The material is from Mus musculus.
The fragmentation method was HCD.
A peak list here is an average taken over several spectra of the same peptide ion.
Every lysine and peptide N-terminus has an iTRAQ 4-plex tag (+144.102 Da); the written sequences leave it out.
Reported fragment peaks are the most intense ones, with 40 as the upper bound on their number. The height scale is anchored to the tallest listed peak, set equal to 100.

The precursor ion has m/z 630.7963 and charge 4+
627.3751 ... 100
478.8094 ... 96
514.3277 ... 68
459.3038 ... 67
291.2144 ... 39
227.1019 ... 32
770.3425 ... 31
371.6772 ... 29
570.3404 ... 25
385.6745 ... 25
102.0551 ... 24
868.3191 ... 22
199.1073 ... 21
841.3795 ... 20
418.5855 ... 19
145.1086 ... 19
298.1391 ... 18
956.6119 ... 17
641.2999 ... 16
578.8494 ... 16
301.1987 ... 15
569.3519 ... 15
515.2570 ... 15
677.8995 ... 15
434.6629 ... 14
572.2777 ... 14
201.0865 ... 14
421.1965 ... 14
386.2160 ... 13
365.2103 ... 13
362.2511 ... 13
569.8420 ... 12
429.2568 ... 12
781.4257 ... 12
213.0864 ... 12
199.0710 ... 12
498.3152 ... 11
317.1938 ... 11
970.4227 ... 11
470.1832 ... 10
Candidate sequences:
#1 TAS[+79.9663]EGS[+79.9663]EAETPEAPKQPAK (95%)
Mods: phosphorylation on S3 and phosphorylation on S6; Elemental formula: C92[13C]9H168N25[15N]3O42P2; Calculated monoisotopic mass: 2519.1559 Da; Explained intensity: 75%; Source protein: La-related protein 7 (Larp7, Q05CL8); Protein positions: 251-269; Residues the ladder does not order: T1-A2, S3-E9, P14-Q16
Peaks accounted for:
627.3751 ... 100 <y9++>
478.8094 ... 96 <y6++>
514.3277 ... 68 <y7++>
459.3038 ... 67 <y3+>
291.2144 ... 39 <y1+>
227.1019 ... 32 <internal PE>
770.3425 ... 31 <n/a>
371.6772 ... 29 <n/a>
570.3404 ... 25 <y4-NH3+>
385.6745 ... 25 <n/a>
102.0551 ... 24 <E immonium>
868.3191 ... 22 <b7-H3PO4+>
199.1073 ... 21 <internal TP>
841.3795 ... 20 <n/a>
418.5855 ... 19 <y9+++>
145.1086 ... 19 <intact tag>
298.1391 ... 18 <internal PEA>
956.6119 ... 17 <y6+>
641.2999 ... 16 <n/a>
578.8494 ... 16 <y8++>
301.1987 ... 15 <n/a>
569.3519 ... 15 <y4-H2O+>
515.2570 ... 15 <b4-H3PO4+>
677.8995 ... 15 <y10++>
434.6629 ... 14 <n/a>
572.2777 ... 14 <b5-H3PO4+>
201.0865 ... 14 <internal EA>
421.1965 ... 14 <n/a>
386.2160 ... 13 <b3-H3PO4+>
365.2103 ... 13 <n/a>
362.2511 ... 13 <y2+>
569.8420 ... 12 <y8-H2O++>
429.2568 ... 12 <n/a>
781.4257 ... 12 <n/a>
213.0864 ... 12 <n/a>
199.0710 ... 12 <n/a>
498.3152 ... 11 <internal PKQ>
317.1938 ... 11 <b2+>
970.4227 ... 11 <n/a>
470.1832 ... 10 <n/a>